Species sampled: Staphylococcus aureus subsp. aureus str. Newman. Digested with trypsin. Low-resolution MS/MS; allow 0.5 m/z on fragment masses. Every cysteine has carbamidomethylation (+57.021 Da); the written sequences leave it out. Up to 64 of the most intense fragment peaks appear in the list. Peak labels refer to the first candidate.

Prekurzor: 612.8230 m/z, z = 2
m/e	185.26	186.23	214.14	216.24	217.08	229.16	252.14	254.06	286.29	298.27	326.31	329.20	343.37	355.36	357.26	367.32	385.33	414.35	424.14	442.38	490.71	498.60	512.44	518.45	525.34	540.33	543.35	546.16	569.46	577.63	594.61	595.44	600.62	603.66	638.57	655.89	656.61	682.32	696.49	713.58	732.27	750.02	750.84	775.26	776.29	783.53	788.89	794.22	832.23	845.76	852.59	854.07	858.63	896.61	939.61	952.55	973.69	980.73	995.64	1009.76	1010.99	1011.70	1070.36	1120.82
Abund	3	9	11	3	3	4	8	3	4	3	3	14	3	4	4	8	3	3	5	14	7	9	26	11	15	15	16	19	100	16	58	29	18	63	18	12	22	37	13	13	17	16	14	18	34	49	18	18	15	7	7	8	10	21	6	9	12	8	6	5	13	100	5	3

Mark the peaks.
286.29: y2
512.44: y4
569.46: y5
682.32: y6
783.53: y7
896.61: y8
1011.70: y9
214.14: b2
329.20: b3
442.38: b4
543.35: b5
656.61: b6
713.58: b7
939.61: b9
424.14: b4-H2O
525.34: b5-H2O
638.57: b6-H2O
696.49: b7-NH3
186.23: a2
414.35: a4
603.66: precursor-H2O++

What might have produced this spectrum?
NVDITLGPEMK[Label:13C(6)15N(2)] (confidence 0.99)

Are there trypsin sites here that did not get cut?
Missed sites: 0.

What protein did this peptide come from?
Carbamoyl phosphate synthase large chain (carB, A6QGA4), residues 895 to 905.

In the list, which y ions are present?
y2, y4, y5, y6, y7, y8 and y9.

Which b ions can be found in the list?
b2, b3, b4, b5, b6, b7 and b9.